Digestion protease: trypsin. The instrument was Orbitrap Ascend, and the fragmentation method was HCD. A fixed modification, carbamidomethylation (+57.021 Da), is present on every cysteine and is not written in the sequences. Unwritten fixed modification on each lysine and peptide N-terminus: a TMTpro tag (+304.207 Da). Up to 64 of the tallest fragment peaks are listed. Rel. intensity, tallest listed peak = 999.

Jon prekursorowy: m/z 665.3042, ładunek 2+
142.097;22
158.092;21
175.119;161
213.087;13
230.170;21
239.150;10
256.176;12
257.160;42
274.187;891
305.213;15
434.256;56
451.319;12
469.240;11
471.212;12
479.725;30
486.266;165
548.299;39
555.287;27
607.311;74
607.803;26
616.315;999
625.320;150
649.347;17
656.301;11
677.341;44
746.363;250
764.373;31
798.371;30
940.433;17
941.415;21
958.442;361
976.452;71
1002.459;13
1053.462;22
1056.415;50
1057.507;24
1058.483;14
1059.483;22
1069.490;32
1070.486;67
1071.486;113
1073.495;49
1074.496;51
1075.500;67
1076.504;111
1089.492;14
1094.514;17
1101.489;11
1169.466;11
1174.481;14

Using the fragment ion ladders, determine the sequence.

The precursor is at m/z 665.3042, its charge is 2+, and its neutral mass is 1328.594 Da.

Beginning at water plus a proton (19.018), read the y ions from the C-terminus:
y1 175.119: +156.101 = R
y2 274.187: +99.068 = V
y4 486.266: +212.079 = perhaps D + P (order unknown)
What remains between the final y ion and the whole peptide (MH+)? 843.34 = residues left unassigned

We read the b series from the N-terminus, starting from a proton (1.007):
b1 434.256: +433.249 = E with the terminal +304.21
b2 548.299: +114.043 = N
b3 677.341: +129.042 = E
b 1056.415: +379.074 = residues left unassigned
Step from the last b ion to MH+ less water: 255.18 = perhaps R + V (order unknown)

Joining the ladders at b 677.341 and y 486.266: 167.00 = S(+79.97)

These steps get as far as ENES(ph)<212.079>VR, leaving the gaps open.

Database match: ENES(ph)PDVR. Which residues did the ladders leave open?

212.079: PD, 212.080 by calculation
The whole peptide comes to 1328.593 Da, against 1328.594 measured.

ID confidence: 0.99
Interpreted peaks: 158.092 -> y1-NH3, 175.119 -> y1, 213.087 -> internal-PD, 256.176 -> y2-H2O, 257.160 -> y2-NH3, 274.187 -> y2, 305.213 -> intact tag, 434.256 -> b1, 469.240 -> y4-NH3, 486.266 -> y4, 548.299 -> b2, 555.287 -> y5-H3PO4, 616.315 -> parent-H3PO4++, 649.347 -> a3, 656.301 -> parent-H2O++, 677.341 -> b3, 746.363 -> b4-H3PO4, 798.371 -> y7-H3PO4, 958.442 -> b6-H3PO4, 1056.415 -> b6, 1057.507 -> b7-H3PO4